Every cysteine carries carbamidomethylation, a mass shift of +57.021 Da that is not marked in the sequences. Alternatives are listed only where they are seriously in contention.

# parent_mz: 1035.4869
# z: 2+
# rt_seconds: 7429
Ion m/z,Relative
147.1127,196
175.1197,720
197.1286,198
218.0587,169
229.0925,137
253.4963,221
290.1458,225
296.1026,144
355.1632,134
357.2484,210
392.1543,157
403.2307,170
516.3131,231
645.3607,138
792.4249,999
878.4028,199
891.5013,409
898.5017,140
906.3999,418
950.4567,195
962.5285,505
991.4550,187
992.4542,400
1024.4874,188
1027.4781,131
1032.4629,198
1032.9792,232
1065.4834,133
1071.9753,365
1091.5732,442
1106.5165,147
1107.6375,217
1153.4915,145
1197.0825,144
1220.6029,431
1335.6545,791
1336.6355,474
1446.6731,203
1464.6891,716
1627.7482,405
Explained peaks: y(6) 792.4249, y(11) 1335.6545, y(1) 175.1197, y(12) 1464.6891, y(8) 962.5285, y(9) 1091.5732, y(10) 1220.6029, y(7) 891.5013, y(13) 1627.7482, y(4) 516.3131, y(2) 290.1458, y(12)-H2O 1446.6731, b(2)-H2O 197.1286, y(3) 403.2307, int(NNY) 392.1543, y(5) 645.3607, int(NN) 229.0925
Putative peptide: LTNNYEDEEAVFELIDR
How sure: 99%
Formula: C90H136N22O34 | Precursor error: +0.2 ppm | Explained intensity: 58% | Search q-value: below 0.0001 | Source protein: Phospholipid/glycerol acyltransferase domain-containing protein (NEMVEDRAFT_v1g238471, A7RI88) | Species: Nematostella vectensis | Precursor neutral mass: 2068.959 Da | Residues the ladder does not order: L1-N4

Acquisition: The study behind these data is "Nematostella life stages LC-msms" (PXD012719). Source organism: Nematostella vectensis. Proteins were proteolysed with trypsin. MS/MS on Q Exactive, fragmentation by HCD.